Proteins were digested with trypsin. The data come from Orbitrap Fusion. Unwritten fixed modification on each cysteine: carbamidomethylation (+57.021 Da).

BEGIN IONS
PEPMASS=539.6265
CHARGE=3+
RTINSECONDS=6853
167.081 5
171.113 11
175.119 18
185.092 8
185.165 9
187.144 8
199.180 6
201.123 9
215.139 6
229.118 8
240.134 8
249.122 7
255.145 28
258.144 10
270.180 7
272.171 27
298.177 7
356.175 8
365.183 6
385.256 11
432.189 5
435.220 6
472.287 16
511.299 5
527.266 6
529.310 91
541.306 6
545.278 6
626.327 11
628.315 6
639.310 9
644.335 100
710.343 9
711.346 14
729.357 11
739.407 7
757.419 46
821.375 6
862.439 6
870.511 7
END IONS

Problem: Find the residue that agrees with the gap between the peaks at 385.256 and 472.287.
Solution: Measured gap 87.031 versus residue mass 87.032: a match to serine (S).

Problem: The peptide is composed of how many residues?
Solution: Residues: 16.

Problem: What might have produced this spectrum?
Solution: {"LGSMGVTTLLDGSLPR": 0.99}

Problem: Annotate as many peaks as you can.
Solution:
y1: 175.119
y2: 272.171
y3: 385.256
y4: 472.287
y5: 529.310
y6: 644.335
y7: 757.419
y8: 870.511
b2: 171.113
b3: 258.144
b6: 545.278
y2-NH3: 255.145
y5-H2O: 511.299
y6-H2O: 626.327
y7-H2O: 739.407
b3-H2O: 240.134
b6-H2O: 527.266
b7-H2O: 628.315
b8-H2O: 729.357
internal TL-CO: 187.144
internal VT: 201.123
internal TL: 215.139
internal LD: 229.118
internal SLP: 298.177
Likely interfering peptide: VLGVLEGIQAGFSSGGK, charge 3, m/z 540.30; its peaks: b3 270.180, y5 435.220, y7 639.310, y8 710.343